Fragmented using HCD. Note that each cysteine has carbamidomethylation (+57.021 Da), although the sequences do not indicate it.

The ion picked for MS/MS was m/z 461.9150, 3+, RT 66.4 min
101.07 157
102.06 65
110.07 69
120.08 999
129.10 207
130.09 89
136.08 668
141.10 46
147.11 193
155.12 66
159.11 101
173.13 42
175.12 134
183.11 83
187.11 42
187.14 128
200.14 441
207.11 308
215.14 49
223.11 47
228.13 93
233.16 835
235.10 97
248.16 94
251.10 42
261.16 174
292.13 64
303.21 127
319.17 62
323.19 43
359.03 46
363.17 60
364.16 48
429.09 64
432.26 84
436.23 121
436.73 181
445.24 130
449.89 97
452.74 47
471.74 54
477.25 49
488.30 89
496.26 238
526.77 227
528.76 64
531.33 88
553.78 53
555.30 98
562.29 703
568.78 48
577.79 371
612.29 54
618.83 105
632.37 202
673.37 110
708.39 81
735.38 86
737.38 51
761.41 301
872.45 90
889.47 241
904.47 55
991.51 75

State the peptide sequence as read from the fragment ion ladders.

For precursor m/z 461.9150 and charge 3+: neutral mass 1382.723 Da.

y-ion ladder, read starting at the C-terminus, from H2O plus a proton (19.018):
y1 175.12: +156.10 = R
y2 303.21: +128.09 = K
y3 432.26: +129.05 = E
y4 531.33: +99.07 = V
y5 632.37: +101.04 = T
y6 761.41: +129.04 = E
y7 889.47: +128.06 = Q
Last y -> MH+ (whole peptide): 494.26 = residues left unassigned

Combined: [494.26 Da]QETVEKR. These steps give only the mass of each gap.

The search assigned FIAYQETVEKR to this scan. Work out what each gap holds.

494.26 Da is FIAY, whose residues add up to 494.253.
Calculated mass 1382.719 Da; observed 1382.723 Da.

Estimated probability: 0.99
Assignments:
imm(Q) 101.07
imm(E) 102.06
imm(F) 120.08
imm(Y) 136.08
y1 175.12
a2 233.16
b2 261.16
internal YQ 292.13
y2 303.21
internal AYQ 363.17
y3 432.26
y7-H2O(2+) 436.23
y7-NH3(2+) 436.73
y7(2+) 445.24
b4-H2O 477.25
y8(2+) 526.77
y4 531.33
y9-NH3(2+) 553.78
y9(2+) 562.29
y10(2+) 618.83
y5 632.37
y6 761.41
y7-NH3 872.45
y7 889.47